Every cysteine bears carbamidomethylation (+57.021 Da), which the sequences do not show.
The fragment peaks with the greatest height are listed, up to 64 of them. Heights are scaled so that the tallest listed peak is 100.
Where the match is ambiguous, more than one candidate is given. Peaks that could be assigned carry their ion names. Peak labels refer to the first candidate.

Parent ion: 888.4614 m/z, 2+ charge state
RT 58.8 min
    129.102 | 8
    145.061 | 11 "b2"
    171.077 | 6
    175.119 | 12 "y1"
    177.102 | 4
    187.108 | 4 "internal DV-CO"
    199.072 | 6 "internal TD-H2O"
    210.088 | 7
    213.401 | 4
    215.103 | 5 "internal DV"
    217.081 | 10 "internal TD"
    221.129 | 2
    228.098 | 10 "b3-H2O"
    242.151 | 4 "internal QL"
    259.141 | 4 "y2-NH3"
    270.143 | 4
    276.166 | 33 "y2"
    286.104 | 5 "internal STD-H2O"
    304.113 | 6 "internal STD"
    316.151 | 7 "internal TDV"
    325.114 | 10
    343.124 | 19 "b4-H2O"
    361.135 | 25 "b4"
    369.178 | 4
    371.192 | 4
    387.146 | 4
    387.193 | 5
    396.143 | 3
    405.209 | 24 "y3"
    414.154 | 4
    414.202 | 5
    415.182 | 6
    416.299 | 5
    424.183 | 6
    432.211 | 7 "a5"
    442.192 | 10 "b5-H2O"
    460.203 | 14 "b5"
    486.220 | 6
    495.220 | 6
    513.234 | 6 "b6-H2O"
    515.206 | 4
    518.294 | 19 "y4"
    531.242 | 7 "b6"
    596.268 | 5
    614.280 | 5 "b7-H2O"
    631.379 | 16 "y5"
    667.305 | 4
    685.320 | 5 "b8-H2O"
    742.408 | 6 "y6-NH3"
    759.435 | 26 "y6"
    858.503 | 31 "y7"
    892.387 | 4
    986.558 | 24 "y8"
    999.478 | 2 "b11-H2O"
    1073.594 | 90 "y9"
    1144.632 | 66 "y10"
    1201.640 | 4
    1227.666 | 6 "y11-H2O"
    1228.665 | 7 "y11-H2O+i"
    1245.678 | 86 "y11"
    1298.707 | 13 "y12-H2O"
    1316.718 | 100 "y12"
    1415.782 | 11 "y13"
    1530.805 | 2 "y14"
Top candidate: GSTDVATASQVQLLETR (confidence 0.99)
Modified residues: none | Theoretical neutral mass: 1774.9061 Da | Precursor error: +1.2 ppm | Backbone bonds with an ion: 15 of 16 | Taxon: Dreissena polymorpha | Observed mass: 1774.908 Da | Cleavage: one end was not made by the enzyme | Order not fixed by the main ion series: G1-S2

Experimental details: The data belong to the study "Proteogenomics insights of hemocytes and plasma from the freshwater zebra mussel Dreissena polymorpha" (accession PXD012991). Sample organism: Dreissena polymorpha. Cleavage enzyme: trypsin. The experiment used Q Exactive as its mass spectrometer.